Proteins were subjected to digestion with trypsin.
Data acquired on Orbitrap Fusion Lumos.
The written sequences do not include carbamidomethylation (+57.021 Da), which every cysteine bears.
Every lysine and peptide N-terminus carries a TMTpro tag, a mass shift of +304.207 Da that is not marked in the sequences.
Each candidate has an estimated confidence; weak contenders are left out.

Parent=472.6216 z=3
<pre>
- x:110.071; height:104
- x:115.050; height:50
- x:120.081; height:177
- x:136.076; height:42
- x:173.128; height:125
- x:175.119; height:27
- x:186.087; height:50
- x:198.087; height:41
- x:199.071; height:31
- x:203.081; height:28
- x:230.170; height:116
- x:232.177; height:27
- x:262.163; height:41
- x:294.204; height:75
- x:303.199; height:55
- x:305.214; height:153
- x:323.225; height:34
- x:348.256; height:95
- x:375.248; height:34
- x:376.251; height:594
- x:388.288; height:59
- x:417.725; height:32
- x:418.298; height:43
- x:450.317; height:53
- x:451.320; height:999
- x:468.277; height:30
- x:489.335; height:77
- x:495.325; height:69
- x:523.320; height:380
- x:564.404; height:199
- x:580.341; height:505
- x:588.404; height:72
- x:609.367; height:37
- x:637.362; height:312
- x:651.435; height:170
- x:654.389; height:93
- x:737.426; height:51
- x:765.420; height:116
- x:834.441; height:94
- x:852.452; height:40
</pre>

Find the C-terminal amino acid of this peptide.
Lysine (K).

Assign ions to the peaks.
451.320 [y1 +K] | 564.404 [y2 +L] | 651.435 [y3 +S] | 376.251 [b1 +A] | 523.320 [b2 +F] | 580.341 [b3 +G] | 637.362 [b4 +G] | 765.420 [b5 +Q] | 852.452 [b6 +S] | 834.441 [b6-H2O] | 348.256 [a1] | 495.325 [a2] | 609.367 [a4] | 737.426 [a5] | 115.050 [internal GG] | 186.087 [internal GQ] | 120.081 [immonium F] | 305.214 [intact tag]

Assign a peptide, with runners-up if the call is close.
AFGGQSLK [firm, 99%]